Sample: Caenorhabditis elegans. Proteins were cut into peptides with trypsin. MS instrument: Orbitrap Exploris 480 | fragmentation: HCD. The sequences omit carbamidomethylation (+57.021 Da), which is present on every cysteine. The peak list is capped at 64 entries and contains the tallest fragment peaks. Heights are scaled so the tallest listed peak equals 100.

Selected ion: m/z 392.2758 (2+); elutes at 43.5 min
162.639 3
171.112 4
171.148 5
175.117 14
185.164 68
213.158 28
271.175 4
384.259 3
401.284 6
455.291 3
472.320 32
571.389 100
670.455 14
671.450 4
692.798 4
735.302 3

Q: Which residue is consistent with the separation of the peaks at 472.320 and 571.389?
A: The gap is 99.069, which matches valine (V), residue mass 99.068.

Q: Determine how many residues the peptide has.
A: It contains 7 residues.

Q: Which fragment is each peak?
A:
y1 +R 175.117
y3 +LL 401.284
y4 +A 472.320
y5 +V 571.389
y6 +V 670.455
b2 +LV 213.158
y2-NH3 271.175
y3-NH3 384.259
y4-NH3 455.291
a2 185.164
internal VA 171.112

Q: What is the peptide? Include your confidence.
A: LVVALLR
How sure: confident

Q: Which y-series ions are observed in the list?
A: y1, y3, y4, y5 and y6.

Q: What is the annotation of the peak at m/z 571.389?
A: m/z 571.389 is assigned as y5, that is, the last 5 residues (VALLR), charge 1+.

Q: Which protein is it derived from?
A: GATOR complex protein NPRL3 (nprl-3, Q20069), residues 383 to 389.

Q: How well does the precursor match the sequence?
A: Compared with the calculated m/z (392.2762), the error amounts to -1.0 ppm.